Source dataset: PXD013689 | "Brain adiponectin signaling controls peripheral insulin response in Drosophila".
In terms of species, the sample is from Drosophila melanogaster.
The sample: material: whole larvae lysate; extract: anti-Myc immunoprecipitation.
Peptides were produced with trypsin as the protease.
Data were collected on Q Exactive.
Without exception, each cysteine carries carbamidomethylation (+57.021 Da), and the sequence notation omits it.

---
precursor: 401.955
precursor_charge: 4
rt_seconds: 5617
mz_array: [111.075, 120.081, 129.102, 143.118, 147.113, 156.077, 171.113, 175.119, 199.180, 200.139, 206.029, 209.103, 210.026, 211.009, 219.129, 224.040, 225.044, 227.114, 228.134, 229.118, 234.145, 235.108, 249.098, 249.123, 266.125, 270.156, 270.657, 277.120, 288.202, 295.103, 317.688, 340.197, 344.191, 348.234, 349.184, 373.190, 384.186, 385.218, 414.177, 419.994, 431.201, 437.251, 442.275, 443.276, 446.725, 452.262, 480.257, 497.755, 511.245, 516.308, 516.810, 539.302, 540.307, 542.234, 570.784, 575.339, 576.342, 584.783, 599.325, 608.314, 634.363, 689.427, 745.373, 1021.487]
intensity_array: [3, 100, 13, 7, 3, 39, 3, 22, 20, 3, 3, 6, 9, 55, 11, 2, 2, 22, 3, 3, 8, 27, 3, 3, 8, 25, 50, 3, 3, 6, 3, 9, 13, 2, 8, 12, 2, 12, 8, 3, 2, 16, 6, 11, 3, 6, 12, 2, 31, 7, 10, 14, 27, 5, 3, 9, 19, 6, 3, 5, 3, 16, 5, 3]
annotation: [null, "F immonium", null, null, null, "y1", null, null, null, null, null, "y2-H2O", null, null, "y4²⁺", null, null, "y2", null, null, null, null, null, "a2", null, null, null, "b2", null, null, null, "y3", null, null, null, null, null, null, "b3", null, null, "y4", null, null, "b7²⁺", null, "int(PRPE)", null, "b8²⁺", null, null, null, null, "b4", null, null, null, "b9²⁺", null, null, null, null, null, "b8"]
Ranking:
1. FEHQPRPEFPIAH [high, 99%]
Theoretical neutral mass: 1603.7896 Da | Explained intensity: 36% | Cleavages seen: 9 of 12 | Termini: one end was not made by the enzyme